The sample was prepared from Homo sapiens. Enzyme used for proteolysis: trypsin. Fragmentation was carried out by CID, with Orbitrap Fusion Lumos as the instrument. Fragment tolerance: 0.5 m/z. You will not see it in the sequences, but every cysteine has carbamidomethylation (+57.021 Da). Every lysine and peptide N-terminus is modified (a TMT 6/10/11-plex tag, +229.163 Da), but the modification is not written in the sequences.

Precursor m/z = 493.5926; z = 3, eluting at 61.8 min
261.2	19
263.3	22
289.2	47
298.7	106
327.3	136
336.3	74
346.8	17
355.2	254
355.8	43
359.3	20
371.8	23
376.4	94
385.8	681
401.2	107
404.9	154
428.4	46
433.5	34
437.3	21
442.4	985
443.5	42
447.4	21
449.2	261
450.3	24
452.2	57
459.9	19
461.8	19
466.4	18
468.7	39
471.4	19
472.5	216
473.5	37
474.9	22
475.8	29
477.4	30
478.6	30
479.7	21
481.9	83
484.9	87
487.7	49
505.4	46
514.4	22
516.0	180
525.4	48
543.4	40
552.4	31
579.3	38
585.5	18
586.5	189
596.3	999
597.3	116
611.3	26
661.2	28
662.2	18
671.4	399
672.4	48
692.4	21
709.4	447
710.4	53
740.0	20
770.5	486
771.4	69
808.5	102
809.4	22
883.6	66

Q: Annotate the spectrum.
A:
mz,ion
289.2,y2
298.7,y4^2
355.2,y5^2
359.3,b1
385.8,b5^2
404.9,y6^2
428.4,a2
442.4,b6^2
449.2,y3
450.3,y3 13C
516.0,b7^2
525.4,b3-H2O
543.4,b3
579.3,y4-NH3
596.3,y4
597.3,y4 13C
671.4,b4
672.4,b4 13C
692.4,y5-NH3
709.4,y5
710.4,y5 13C
770.5,b5
771.4,b5 13C
808.5,y6
809.4,y6 13C
883.6,b6

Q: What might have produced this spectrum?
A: {"EPSQVIFCNR": 0.99}

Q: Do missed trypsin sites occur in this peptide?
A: Zero.

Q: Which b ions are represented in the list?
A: b1, b3, b4, b5, b6 and b7.